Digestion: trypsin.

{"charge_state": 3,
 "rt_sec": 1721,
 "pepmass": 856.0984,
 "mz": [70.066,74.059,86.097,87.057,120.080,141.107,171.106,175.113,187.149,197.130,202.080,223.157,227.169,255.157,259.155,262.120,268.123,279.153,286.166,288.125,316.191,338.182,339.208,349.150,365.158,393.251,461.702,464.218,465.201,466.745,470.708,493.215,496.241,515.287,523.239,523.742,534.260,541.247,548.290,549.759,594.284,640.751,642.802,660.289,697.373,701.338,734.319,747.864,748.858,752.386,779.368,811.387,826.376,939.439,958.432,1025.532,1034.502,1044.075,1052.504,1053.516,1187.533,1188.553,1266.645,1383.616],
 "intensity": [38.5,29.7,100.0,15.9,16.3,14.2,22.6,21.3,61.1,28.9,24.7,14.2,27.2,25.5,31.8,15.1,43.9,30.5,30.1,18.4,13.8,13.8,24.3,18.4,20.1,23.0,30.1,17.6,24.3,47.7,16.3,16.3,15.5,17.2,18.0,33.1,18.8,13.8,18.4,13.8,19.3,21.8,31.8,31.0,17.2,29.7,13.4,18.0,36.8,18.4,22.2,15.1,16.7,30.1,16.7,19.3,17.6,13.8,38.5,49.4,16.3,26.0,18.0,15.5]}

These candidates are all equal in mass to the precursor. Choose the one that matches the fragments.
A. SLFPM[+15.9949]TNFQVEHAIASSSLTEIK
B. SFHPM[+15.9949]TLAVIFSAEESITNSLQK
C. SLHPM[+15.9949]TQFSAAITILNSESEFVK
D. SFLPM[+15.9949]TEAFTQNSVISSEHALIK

Option C. Matched b and y ion counts: 1 for A, 1 for B, 13 for C and 3 for D.

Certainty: 98%
Explained peaks: 74.059: y1++ | 393.251: y3 | 197.130: y3++ | 939.439: y8 | 1052.504: y9 | 1266.645: y11 | 338.182: b3 | 811.387: b7 | 958.432: b8 | 523.239: b9++ | 1187.533: b11 | 594.284: b11++ | 701.338: b13++ | 461.702: y8-NH3++ | 1034.502: y9-H2O | 752.386: y14-H2O++ | 470.708: b8-H2O++ | 549.759: b10-H2O++ | 1383.616: b13-H2O | 748.858: b14-H2O++ | 464.218: internal TQFS | 70.066: imm P | 86.097: imm L/I | 87.057: imm N | 120.080: imm F | 1053.516: y9 isotope